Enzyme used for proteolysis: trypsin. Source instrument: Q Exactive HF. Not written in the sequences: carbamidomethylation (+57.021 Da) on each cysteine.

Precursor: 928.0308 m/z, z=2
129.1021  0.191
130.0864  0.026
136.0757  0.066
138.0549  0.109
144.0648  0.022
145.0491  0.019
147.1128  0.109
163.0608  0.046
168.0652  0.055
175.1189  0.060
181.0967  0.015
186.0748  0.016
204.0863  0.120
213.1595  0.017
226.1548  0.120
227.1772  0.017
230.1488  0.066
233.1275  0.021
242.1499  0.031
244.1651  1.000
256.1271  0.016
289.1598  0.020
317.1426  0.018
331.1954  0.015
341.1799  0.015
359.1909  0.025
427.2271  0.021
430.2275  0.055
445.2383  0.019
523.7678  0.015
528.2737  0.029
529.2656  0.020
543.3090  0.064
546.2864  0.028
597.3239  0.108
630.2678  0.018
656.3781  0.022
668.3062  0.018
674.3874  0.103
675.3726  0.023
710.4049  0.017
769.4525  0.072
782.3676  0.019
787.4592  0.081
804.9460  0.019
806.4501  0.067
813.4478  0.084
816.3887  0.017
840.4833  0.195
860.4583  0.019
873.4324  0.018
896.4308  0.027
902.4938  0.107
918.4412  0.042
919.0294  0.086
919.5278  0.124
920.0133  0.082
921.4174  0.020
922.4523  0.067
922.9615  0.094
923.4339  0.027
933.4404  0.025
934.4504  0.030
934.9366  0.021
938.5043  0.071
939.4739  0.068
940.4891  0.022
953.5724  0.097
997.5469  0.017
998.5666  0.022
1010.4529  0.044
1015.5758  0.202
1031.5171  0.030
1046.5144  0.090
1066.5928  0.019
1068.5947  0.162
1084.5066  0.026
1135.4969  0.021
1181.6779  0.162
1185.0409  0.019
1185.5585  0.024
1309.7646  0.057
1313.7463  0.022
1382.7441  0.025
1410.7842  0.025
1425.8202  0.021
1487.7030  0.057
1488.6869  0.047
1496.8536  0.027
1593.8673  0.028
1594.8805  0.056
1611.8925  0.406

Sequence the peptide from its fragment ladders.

Precursor m/z 928.0308 at 2+ works out to 1854.047 Da neutral mass.

In the y series, reading runs from the C-terminus and begins at water plus a proton (19.018):
y1 147.1128: +128.0950 = K
y2 244.1651: +97.0523 = P
y3 359.1909: +115.0258 = D
y4 430.2275: +71.0366 = A
y5 543.3090: +113.0815 = L/I
y(n) 840.4833: +297.1743 = residues left unassigned
y(n) 953.5724: +113.0891 = L/I
y(n) 1068.5947: +115.0223 = D
y(n) 1181.6779: +113.0832 = L/I
y(n) 1309.7646: +128.0867 = K
Difference between MH+ and the last y ion: 545.29 = residues left unassigned

The b ladder begins at 1.007 (a proton) and is read from the N-terminus:
b2 230.1488: +229.1415 = a gap, perhaps K + T
b3 331.1954: +101.0466 = T
b4 445.2383: +114.0429 = N
b5 546.2864: +101.0481 = T
b6 674.3874: +128.1010 = K
b7 787.4592: +113.0718 = L/I
b8 902.4938: +115.0346 = D
b9 1015.5758: +113.0820 = L/I
b(n) 1425.8202: +410.2444 = residues left unassigned
b(n) 1496.8536: +71.0334 = A
b(n) 1611.8925: +115.0389 = D
Last b ion to MH+ minus water: 225.15 = a gap, perhaps K + P

That gives <229.1415>TNTKLDL<297.1743>LADPK; these steps do not settle the rest. Each L may be isoleucine.

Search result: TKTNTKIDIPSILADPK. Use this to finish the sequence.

229.1415 = TK (calculated 229.143)
297.1743 = PSI (calculated 297.169)
Peptide mass: 1854.046 Da (calculated).

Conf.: secure, 99%
Fragment ions: 244.1651 [y2], 1611.8925 [b15], 1015.5758 [b9], 840.4833 [y8], 129.1021 [y1-H2O], 1068.5947 [y10], 1181.6779 [y11], 919.5278 [precursor-NH3^2], 226.1548 [y2-H2O], 147.1128 [y1], 597.3239 [int(PSILAD)], 902.4938 [b8], 674.3874 [b6], 953.5724 [y9], 919.0294 [precursor-H2O^2], 813.4478 [y15^2], 787.4592 [b7], 769.4525 [b7-H2O], 806.4501 [b15^2], 230.1488 [b2], 543.3090 [y5], 1309.7646 [y12], 1594.8805 [b15-NH3], 430.2275 [y4], 528.2737 [b5-H2O], 1593.8673 [b15-H2O], 546.2864 [b5], 1496.8536 [b14], 130.0864 [y1-NH3], 359.1909 [y3], 998.5666 [b9-NH3], 656.3781 [b6-H2O], 427.2271 [b4-H2O], 1425.8202 [b13], 529.2656 [b5-NH3], 445.2383 [b4], 804.9460 [y15-NH3^2], 317.1426 [int(TNT)], 331.1954 [b3], 341.1799 [y3-H2O]